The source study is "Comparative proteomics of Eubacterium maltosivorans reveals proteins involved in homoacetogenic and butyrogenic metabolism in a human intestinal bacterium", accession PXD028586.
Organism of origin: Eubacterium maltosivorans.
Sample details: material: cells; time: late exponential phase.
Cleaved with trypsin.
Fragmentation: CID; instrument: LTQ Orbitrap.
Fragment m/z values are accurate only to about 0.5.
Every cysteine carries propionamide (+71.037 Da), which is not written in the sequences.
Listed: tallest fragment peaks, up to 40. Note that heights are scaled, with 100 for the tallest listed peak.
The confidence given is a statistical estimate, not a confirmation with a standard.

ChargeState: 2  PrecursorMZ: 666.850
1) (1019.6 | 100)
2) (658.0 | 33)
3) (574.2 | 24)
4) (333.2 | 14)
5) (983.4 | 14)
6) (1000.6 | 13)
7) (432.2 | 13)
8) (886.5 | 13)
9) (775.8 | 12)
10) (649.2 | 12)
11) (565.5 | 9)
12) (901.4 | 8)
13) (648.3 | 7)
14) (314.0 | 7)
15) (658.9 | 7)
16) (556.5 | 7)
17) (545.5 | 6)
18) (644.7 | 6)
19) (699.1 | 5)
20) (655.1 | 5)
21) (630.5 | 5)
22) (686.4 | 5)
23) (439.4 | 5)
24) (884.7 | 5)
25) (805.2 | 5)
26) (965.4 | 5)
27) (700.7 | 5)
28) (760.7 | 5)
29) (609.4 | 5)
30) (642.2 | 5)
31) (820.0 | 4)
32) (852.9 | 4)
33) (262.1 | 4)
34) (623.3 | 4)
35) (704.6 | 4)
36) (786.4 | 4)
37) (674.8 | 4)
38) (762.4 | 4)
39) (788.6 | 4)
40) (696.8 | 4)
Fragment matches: {"262.1": "y(2) +SR", "333.2": "y(3) +A", "432.2": "y(4) +V", "545.5": "y(5) +I", "1019.6": "y(9)", "574.2": "y(10)²⁺ +Q", "314.0": "b(3) +ANQ", "901.4": "b(8)", "1000.6": "b(9) +V", "565.5": "y(10)-H2O²⁺", "642.2": "b(6)-NH3", "983.4": "b(9)-NH3", "658.0": "precursor-H2O²⁺"}
ID: ANQPFTEIVASR
Chance of being right: 0.99
Mods: none | Formula: C58H93N17O19 | Matched intensity: 62% | Protein: PTS glucose transporter subunit IIA (CPZ25_020425, A0A4P9CF28) | Residues: 139-150 | Species: Eubacterium maltosivorans | Observed mass: 1331.685 Da | Peptide ends: one end was not made by the enzyme